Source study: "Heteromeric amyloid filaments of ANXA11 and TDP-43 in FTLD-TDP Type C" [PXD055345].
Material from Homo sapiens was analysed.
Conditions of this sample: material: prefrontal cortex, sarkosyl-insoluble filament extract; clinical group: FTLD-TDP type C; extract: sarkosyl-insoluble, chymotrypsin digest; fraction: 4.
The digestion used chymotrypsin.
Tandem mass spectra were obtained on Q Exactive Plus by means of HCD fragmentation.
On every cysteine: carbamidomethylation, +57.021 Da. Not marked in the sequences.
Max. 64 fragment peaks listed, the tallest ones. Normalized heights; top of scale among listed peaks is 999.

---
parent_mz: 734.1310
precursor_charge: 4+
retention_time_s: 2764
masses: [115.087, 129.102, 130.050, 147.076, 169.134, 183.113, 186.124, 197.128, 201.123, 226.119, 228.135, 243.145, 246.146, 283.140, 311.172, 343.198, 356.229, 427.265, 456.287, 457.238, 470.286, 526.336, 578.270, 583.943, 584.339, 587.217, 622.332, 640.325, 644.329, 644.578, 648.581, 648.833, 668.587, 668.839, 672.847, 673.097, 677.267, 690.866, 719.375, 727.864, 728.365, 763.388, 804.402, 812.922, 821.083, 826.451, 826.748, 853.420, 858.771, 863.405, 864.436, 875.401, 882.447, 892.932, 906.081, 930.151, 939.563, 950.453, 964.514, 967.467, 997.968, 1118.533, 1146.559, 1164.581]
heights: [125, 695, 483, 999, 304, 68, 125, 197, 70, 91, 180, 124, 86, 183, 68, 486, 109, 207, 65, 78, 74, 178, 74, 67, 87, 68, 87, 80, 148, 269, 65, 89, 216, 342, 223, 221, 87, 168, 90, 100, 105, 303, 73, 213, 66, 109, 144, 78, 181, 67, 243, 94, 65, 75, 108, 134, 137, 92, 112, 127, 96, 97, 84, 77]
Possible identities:
1. INKAVGDKLPECEAVCGKPKNPANPVQ	confident
PTMs: only the fixed ones
Monoisotopic mass: 2932.4899 Da
Precursor neutral mass: 2932.495 Da
Cleavage: one end was not made by the enzyme
Order not shown by the fragments: I1-N2, G6-L9, P10-E13, G17-K18, P19-A23
Peak labels: 147.076: y1 +Q; 246.146: y2 +V; 343.198: y3 +P; 457.238: y4 +N; 964.514: y9; 997.968: y18^2; 228.135: b2 +IN; 356.229: b3 +K; 427.265: b4 +A; 526.336: b5 +V; 939.563: b9; 470.286: b9^2; 727.864: b13^2; 763.388: b14^2 +A; 812.922: b15^2 +V; 892.932: b16^2 +C; 864.436: b24^3; 130.050: y1-NH3; 804.402: b15-NH3^2; 1146.559: b21-NH3^2; 169.134: int PV-CO; 186.124: int GK; 197.128: int PV; 243.145: int NK; 283.140: int NPA; 311.172: int NPV; 587.217: int PECEA; 622.332: int PKNPAN; 728.365: b13^2+i